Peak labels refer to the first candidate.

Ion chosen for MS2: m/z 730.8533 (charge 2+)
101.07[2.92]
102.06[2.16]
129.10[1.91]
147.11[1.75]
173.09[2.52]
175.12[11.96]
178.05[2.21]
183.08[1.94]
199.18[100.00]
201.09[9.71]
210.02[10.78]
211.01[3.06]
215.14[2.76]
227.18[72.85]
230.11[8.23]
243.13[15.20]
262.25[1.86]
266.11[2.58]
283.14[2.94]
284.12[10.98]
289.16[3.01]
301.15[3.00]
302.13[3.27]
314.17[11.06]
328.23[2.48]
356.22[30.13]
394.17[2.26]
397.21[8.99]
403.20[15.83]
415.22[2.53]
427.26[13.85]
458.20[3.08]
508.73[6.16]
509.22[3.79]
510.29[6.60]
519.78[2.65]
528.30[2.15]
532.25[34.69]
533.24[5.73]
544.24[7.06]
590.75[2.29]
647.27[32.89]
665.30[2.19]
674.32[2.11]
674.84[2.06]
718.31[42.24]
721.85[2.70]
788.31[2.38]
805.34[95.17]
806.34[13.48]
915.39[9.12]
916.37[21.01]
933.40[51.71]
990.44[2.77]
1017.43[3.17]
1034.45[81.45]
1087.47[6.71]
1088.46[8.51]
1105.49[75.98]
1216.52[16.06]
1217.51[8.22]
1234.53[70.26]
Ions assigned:
y1 +R: 175.12
y2 +N: 289.16
y3 +N: 403.20
y4 +E: 532.25
y5 +D: 647.27
y6 +A: 718.31
y7 +S: 805.34
y8 +Q: 933.40
y9 +T: 1034.45
y10 +A: 1105.49
y11 +E: 1234.53
b2 +LL: 227.18
b3 +E: 356.22
b4 +A: 427.26
b5 +T: 528.30
y7-H2O++: 394.17
y8-H2O: 915.39
y8-NH3: 916.37
y8-H2O++: 458.20
y9-NH3: 1017.43
y9-H2O++: 508.73
y9-NH3++: 509.22
y10-H2O: 1087.47
y10-NH3: 1088.46
y10-H2O++: 544.24
y11-H2O: 1216.52
y11-NH3: 1217.51
y12-H2O++: 665.30
b5-H2O: 510.29
a2: 199.18
a3: 328.23
precursor-H2O++: 721.85
int AT: 173.09
int EA-H2O: 183.08
int EA: 201.09
int LE-CO: 215.14
int TQ: 230.11
int LE: 243.13
int ATQ-H2O: 283.14
int EAT-H2O: 284.12
int ATQ: 301.15
int EAT: 302.13
int LEA: 314.17
int LEAT: 415.22
imm Q: 101.07
imm E: 102.06
Peptide matches:
* LLEATQSADENNR: 0.99
Molecular formula: C58H97N19O25
Mass error: +1.2 ppm
Explained intensity: 93%
Bonds covered: 11 of 12
Protein match: Tropomyosin-2 (Tm2, P09491)
Residues: 113-125
Observed mass: 1459.692 Da

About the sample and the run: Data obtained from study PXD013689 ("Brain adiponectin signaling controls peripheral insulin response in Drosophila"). The sample is from Drosophila melanogaster. Conditions of this sample: material: whole larvae lysate; extract: anti-Myc immunoprecipitation. Digestion of the proteins employed trypsin. Analysis was carried out on Q Exactive.